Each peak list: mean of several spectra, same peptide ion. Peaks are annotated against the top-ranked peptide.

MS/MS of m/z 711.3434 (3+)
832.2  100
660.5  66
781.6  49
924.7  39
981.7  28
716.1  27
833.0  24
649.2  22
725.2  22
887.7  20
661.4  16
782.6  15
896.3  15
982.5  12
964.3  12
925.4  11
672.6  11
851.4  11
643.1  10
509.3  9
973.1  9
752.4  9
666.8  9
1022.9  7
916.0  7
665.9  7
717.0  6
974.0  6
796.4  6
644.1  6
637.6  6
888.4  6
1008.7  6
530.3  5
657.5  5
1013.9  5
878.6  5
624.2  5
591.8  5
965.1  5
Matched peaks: {"509.3": "y(4)", "530.3": "y(9)²⁺", "624.2": "y(5)", "660.5": "y(11)²⁺", "716.1": "y(12)-H2O²⁺", "725.2": "y(12)²⁺", "752.4": "y(6)", "781.6": "y(13)²⁺", "796.4": "b(8)-NH3", "832.2": "y(14)²⁺", "851.4": "y(7)", "896.3": "y(15)²⁺", "924.7": "y(16)²⁺", "981.7": "y(17)²⁺"}
Hits: {"VANGQTIEPYAHVQDNGYR": "99%"}
PTMs: none
Bonds covered: 12 of 18
Protein match: Bacteriophage adsorption protein A (nfrA, P31600)
Organism: Escherichia coli
Order not fixed by the main ion series: V1-A2, P9-Y10, A11-H12, N16-R19

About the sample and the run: The biological material was derived from Escherichia coli. Peptides were fragmented with CID. The fragment scans are low resolution (about ±0.5 m/z).